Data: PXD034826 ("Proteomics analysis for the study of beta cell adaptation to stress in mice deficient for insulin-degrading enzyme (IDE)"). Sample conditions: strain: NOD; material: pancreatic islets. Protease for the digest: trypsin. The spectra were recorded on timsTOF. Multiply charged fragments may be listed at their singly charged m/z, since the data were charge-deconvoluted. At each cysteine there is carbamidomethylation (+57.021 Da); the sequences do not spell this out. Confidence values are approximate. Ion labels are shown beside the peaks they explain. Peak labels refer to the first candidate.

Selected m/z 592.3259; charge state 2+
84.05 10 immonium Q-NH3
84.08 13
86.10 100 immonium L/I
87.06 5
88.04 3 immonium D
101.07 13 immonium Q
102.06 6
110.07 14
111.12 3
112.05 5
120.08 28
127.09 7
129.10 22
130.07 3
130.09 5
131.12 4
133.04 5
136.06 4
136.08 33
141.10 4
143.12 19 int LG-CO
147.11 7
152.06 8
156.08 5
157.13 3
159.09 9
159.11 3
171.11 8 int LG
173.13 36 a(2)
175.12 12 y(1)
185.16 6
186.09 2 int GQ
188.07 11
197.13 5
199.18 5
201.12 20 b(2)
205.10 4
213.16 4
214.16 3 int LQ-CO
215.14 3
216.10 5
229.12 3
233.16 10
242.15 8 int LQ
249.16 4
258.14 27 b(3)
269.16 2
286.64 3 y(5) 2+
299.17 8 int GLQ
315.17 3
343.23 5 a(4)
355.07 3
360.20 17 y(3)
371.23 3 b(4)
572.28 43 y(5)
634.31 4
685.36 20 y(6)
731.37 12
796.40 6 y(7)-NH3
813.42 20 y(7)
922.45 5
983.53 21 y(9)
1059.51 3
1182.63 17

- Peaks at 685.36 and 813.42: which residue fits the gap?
  Between the peaks lies a gap of 128.06, matching glutamine (Q), for which the residue mass is 128.06.

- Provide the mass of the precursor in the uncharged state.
  1182.637 Da. Working: subtract the proton mass 1.00728 from the m/z, then multiply by 2.

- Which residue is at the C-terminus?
  Arginine [R].

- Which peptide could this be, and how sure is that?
  SLGLQLPDGQR - 99%

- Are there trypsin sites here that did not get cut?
  None present.

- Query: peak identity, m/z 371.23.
  The m/z 371.23 peak is b(4), meaning the first 4 residues (SLGL), charge 1+.

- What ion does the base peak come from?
  The annotation at m/z 86.10 is immonium L/I, which stands for the immonium ion of leucine or isoleucine.

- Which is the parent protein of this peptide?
  Phosphoribosylformylglycinamidine synthase (Pfas, Q5SUR0), residues 407 to 417.